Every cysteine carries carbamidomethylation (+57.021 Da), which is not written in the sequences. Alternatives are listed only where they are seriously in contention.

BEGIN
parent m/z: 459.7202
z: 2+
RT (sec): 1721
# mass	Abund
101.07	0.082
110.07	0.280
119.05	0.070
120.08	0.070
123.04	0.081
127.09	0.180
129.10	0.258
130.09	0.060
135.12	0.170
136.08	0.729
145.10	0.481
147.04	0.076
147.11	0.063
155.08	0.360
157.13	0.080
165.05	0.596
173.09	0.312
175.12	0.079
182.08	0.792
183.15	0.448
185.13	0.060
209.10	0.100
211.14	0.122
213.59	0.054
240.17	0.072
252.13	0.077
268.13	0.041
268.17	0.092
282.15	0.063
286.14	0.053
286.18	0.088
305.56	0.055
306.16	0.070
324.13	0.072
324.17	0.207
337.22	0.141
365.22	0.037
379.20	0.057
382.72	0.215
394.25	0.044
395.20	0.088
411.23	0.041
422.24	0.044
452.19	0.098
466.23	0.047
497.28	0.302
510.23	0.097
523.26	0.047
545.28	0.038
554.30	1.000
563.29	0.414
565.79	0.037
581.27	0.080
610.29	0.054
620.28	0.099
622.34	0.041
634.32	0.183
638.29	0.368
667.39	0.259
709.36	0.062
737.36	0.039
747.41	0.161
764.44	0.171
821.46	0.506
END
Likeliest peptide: SVHADAGVY (99%)
PTMs: none
Formula: C40H59N11O14
Protein match: Titin (Ttn, A2ASS6)
Position in protein: 16238-16246
Organism: Mus musculus
Peptide ends: one end was not made by the enzyme
Fragment annotation: 182.08 y1 | 136.08 Imm-Y | 638.29 b7 | 110.07 Imm-H | 324.17 b3 | 620.28 b7-18 | 510.23 b5 | 395.20 b4 | 581.27 b6 | 324.13 internal HAD | 306.16 b3-18 | 709.36 a8 | 610.29 a7 | 737.36 b8

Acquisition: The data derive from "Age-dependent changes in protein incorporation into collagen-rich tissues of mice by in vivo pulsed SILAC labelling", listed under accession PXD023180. Sample organism: Mus musculus. Conditions of this sample: treatment: pulsed SILAC heavy lysine diet. Digested with trypsin. The fragmentation method was HCD.